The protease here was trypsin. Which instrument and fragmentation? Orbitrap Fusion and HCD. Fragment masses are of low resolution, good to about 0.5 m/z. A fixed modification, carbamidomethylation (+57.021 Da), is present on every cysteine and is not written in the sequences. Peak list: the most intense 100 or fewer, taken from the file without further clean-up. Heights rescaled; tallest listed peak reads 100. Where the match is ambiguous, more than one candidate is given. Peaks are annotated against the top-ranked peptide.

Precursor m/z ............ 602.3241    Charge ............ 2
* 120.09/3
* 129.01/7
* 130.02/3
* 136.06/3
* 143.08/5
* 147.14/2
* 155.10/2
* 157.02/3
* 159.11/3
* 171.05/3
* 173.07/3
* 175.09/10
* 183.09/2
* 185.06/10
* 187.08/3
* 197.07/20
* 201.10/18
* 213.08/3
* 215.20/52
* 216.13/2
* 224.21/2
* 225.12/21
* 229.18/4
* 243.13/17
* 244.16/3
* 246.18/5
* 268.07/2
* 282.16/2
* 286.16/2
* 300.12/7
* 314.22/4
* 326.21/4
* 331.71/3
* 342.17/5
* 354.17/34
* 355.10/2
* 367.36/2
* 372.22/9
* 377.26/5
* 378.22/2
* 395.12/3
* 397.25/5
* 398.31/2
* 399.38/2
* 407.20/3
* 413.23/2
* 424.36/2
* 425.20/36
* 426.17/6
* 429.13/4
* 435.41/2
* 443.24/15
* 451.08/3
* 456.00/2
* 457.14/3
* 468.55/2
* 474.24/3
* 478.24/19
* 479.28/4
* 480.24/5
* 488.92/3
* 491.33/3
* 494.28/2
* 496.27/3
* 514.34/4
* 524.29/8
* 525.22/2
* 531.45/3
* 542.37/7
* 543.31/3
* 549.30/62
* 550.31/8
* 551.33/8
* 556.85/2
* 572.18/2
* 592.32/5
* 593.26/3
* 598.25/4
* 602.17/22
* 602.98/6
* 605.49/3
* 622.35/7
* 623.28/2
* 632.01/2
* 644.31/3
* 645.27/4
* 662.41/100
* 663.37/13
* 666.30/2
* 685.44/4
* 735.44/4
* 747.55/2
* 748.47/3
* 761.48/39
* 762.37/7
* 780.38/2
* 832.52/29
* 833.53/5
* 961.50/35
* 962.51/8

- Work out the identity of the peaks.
  175.09: y1
215.20: a2
225.12: b2-H2O
229.18: y2-NH3
243.13: b2
246.18: y2
354.17: b3-H2O
355.10: b3-H2O isotope
372.22: b3
377.26: y3
425.20: b4-H2O
426.17: b4-H2O isotope
443.24: b4
478.24: y4
479.28: y4 isotope
524.29: b5-H2O
525.22: b5-H2O isotope
542.37: b5
543.31: b5 isotope
549.30: y5
550.31: y5 isotope
662.41: y6
663.37: y6 isotope
761.48: y7
762.37: y7 isotope
832.52: y8
833.53: y8 isotope
961.50: y9
962.51: y9 isotope

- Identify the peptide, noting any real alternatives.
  {"EIEAVIATMAR": "99%"}

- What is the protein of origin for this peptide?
  Clp protease ClpX (clpA, A0A147J5D4, Sphingomonas sanguinis), residues 432 to 442 (not unique: other genes encoding it, 1).

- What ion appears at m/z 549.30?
  The peak at m/z 549.30 comes from y5, that is, the last 5 residues (ATMAR), charge 1+.

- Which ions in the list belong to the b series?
  b2, b3, b4 and b5.